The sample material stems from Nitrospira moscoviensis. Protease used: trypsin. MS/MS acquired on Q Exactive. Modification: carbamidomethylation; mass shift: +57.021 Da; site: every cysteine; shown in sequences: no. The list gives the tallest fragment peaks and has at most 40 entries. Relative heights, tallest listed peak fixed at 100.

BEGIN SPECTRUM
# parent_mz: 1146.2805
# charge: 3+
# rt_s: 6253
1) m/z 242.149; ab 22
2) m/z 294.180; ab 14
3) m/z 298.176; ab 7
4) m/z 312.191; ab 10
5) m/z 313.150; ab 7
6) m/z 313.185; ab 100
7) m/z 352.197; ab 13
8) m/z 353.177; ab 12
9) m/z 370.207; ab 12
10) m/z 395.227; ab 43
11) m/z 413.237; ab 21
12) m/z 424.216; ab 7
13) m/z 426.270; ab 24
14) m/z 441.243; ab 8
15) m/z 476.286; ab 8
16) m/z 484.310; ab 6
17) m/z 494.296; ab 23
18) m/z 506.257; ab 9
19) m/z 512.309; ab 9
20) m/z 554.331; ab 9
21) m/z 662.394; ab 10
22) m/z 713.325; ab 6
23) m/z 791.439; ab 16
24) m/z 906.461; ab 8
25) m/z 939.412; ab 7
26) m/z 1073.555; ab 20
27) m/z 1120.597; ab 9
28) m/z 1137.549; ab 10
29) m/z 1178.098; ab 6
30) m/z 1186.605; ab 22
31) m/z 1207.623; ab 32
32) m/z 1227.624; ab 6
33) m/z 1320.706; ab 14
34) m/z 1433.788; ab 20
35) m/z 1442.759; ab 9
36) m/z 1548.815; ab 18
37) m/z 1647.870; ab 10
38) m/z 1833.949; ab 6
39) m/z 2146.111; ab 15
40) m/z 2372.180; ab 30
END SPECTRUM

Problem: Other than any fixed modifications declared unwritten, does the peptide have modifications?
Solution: No.

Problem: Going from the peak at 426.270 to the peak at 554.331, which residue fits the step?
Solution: Gap: 128.061 | Match: glutamine (Q) | Residue mass: 128.059

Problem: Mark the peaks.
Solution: 662.394 -> y5 | 791.439 -> y6 +E | 906.461 -> y7 +D | 1120.597 -> y9 +TL | 1207.623 -> y10 +S | 1320.706 -> y11 +I | 1433.788 -> y12 +L | 1548.815 -> y13 +D | 1647.870 -> y14 +V | 1833.949 -> y15 +W | 2146.111 -> y18 +PNT | 1073.555 -> y18^2 | 2372.180 -> y20 +PE | 1186.605 -> y20^2 | 313.185 -> b3 +ALQ | 426.270 -> b4 +L | 554.331 -> b5 +Q | 1178.098 -> y20-NH3^2 | 1227.624 -> y21-NH3^2 | 242.149 -> int. LQ | 294.180 -> int. PTL-H2O | 298.176 -> int. TVP | 312.191 -> int. PTL | 313.150 -> int. PNT | 370.207 -> int. QLQ | 413.237 -> int. PTLT | 713.325 -> int. PNTWVD

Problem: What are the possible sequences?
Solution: ALQLQPTLTVPEPNTWVDLISTLDEYRPVK [99%]

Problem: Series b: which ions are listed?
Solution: b3, b4 and b5.

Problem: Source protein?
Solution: Putative Uroporphyrinogen III synthase HemD (NITMOv2_4528, A0A0K2GJX4), residues 112 to 141.

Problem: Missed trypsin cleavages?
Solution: No.